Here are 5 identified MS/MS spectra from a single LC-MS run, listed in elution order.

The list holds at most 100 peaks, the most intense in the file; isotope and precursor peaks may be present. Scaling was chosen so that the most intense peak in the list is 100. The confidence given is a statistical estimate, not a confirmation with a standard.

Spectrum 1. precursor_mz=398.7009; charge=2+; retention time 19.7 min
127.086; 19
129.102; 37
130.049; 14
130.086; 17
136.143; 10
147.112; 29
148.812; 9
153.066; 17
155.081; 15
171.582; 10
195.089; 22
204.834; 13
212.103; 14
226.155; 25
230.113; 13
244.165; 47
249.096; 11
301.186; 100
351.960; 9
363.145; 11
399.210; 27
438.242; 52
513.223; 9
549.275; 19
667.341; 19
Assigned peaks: 301.186 -> y(3) | 438.242 -> y(4) | 244.165 -> y(2) | 129.102 -> y(1)-18 | 147.112 -> y(1) | 226.155 -> y(2)-18 | 195.089 -> internal HG | 549.275 -> y(5)-17 | 127.086 -> internal GP-28 | 130.086 -> y(1)-17 | 155.081 -> internal GP | 130.049 -> b(1) | 212.103 -> internal TQ-18 | 230.113 -> internal TQ
First choice: [Acetyl]-STQHGPK (prob. 0.99)

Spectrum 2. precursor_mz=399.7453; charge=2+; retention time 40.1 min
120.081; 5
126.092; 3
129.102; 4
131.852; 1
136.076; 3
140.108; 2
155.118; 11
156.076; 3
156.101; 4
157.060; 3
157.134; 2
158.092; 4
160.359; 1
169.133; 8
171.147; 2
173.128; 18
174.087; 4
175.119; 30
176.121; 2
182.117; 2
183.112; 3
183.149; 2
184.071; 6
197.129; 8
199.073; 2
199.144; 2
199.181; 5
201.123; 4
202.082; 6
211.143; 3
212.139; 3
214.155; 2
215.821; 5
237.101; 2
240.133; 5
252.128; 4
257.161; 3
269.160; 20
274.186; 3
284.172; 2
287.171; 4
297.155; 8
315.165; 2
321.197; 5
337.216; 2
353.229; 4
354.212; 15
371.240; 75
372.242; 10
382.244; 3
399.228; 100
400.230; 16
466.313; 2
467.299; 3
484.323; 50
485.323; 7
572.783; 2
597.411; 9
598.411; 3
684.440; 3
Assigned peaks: 371.240 -> y(3) | 484.323 -> y(4) | 175.119 -> y(1) | 173.128 -> internal SI-28 | 354.212 -> y(3)-17 | 372.242 -> y(3)+i | 597.411 -> y(5) | 297.155 -> b(4)-18 | 169.133 -> internal PV-28 | 197.129 -> internal PV | 485.323 -> y(4)+i | 184.071 -> b(3)-18 | 202.082 -> b(3) | 353.229 -> y(3)-18 | 158.092 -> y(1)-17 | 287.171 -> a(4) | 174.087 -> a(3) | 201.123 -> internal SI | 467.299 -> y(4)-17 | 684.440 -> y(6) | 211.143 -> internal IP | 598.411 -> y(5)+i | 257.161 -> y(2)-17 | 274.186 -> y(2) | 183.112 -> internal SI-18 | 315.165 -> b(4) | 466.313 -> y(4)-18 | 176.121 -> y(1)+i | 183.149 -> internal IP-28
First choice: GGSIIPVR (prob. 0.99)

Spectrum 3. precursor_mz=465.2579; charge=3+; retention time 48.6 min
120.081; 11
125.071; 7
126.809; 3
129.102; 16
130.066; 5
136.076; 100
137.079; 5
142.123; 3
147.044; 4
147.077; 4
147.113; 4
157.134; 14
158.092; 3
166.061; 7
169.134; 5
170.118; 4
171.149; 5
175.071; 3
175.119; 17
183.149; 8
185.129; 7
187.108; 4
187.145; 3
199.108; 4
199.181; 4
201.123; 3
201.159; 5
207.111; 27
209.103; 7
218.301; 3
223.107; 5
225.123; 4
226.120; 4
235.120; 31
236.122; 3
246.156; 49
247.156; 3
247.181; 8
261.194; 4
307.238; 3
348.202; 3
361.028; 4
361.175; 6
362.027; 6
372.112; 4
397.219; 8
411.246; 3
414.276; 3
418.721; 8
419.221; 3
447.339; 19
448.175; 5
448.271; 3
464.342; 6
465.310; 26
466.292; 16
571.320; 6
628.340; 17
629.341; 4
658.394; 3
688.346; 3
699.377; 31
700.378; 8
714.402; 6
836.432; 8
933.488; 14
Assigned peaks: 136.076 -> immonium Y | 246.156 -> y(2) | 235.120 -> internal PH | 699.377 -> y(7) | 207.111 -> a(2) | 175.119 -> y(1) | 628.340 -> y(6) | 933.488 -> y(9) | 157.134 -> internal AI-28 | 836.432 -> y(8) | 418.721 -> y(8)(2+) | 700.378 -> y(7)+i | 185.129 -> internal AI | 209.103 -> internal HA | 571.320 -> y(5) | 137.079 -> immonium Y+i | 629.341 -> y(6)+i | 226.120 -> internal AGP | 158.092 -> y(1)-17 | 419.221 -> y(8)(2+)+i | 236.122 -> internal PH+i | 348.202 -> internal LPH
First choice: YAILPHAGPLDAR (prob. 0.99)

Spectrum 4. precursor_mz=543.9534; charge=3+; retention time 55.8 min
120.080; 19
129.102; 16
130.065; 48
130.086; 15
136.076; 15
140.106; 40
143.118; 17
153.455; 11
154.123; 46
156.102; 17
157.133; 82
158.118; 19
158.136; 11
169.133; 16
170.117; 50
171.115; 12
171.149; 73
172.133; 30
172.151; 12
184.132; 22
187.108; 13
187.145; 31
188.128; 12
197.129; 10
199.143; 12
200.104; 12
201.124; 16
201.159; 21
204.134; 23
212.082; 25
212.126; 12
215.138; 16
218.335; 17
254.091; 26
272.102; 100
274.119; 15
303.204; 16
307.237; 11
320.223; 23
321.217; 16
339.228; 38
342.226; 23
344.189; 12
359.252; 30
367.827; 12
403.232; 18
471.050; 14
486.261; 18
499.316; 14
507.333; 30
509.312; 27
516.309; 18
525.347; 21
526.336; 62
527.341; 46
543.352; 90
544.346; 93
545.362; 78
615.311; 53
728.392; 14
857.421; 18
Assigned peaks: 615.311 -> b(5) | 204.134 -> y(2) | 516.309 -> y(5) | 486.261 -> b(4) | 403.232 -> y(4) | 857.421 -> b(7) | 129.102 -> y(1)-18 | 130.086 -> y(1)-17 | 728.392 -> b(6) | 187.108 -> y(2)-17
First choice: SRLEELEQEIAQGK (prob. 0.90)

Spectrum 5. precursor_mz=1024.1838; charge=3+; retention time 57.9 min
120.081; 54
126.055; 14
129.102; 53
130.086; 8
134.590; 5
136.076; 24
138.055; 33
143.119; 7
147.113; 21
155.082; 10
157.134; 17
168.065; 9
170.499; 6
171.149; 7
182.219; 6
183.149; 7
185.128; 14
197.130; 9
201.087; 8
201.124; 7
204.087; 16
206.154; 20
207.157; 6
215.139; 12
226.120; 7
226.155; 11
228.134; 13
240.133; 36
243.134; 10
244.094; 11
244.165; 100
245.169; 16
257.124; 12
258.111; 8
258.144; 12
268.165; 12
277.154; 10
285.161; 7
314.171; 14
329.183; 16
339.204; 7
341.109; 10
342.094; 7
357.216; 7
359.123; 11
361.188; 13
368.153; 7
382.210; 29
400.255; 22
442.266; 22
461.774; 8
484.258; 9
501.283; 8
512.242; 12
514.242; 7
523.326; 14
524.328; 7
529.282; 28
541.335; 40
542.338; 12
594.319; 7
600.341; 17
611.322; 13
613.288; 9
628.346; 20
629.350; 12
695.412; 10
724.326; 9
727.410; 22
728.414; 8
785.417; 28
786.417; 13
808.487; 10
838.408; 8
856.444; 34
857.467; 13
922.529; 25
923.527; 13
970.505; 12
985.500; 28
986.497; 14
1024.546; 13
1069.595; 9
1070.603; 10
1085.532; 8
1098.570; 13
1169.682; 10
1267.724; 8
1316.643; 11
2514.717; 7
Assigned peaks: 244.165 -> y(2) | 120.081 -> immonium F | 129.102 -> y(1)-18 | 541.335 -> b(5) | 240.133 -> internal EK-18 | 856.444 -> y(9) | 382.210 -> internal PGLN | 985.500 -> y(10) | 785.417 -> y(8) | 922.529 -> b(9) | 400.255 -> y(4) | 442.266 -> b(4) | 147.113 -> y(1) | 628.346 -> internal PGLNFV | 157.134 -> a(2) | 600.341 -> y(6) | 329.183 -> internal AEK | 245.169 -> y(2)+i | 185.128 -> b(2) | 523.326 -> b(5)-18 | 986.497 -> y(10)+i | 314.171 -> b(3) | 1098.570 -> y(11) | 361.188 -> internal NFV | 228.134 -> internal LN | 923.527 -> b(9)+i | 786.417 -> y(8)+i | 257.124 -> internal AGQ | 629.350 -> internal PGLNFV+i | 542.338 -> b(5)+i | 268.165 -> internal PGL | 258.144 -> internal EK | 215.139 -> internal LE-28 | 226.155 -> y(2)-18 | 244.094 -> internal QD | 1316.643 -> y(13) | 1070.603 -> b(10)+i | 243.134 -> internal LE | 155.082 -> internal PG | 695.412 -> b(7) | 808.487 -> b(8) | 1069.595 -> b(10) | 197.130 -> internal VP | 130.086 -> y(1)-17 | 1267.724 -> b(12) | 461.774 -> b(9)(2+) | 201.087 -> internal AE | 357.216 -> internal EKV | 339.204 -> b(7)-18(2+) | 524.328 -> b(5)-18+i
First choice: IAEKVPGLNFVVQDDESMLEAGQAEGVPK (prob. 0.99)

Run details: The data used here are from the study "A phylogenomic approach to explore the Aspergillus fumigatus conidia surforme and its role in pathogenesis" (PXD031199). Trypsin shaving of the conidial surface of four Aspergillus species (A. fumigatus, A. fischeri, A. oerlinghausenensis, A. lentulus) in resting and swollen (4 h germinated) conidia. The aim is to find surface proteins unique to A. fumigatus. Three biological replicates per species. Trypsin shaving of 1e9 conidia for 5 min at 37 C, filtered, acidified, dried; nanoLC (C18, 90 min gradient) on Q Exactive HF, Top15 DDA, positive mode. The sample was digested using trypsin. Analysis was carried out on Q Exactive HF.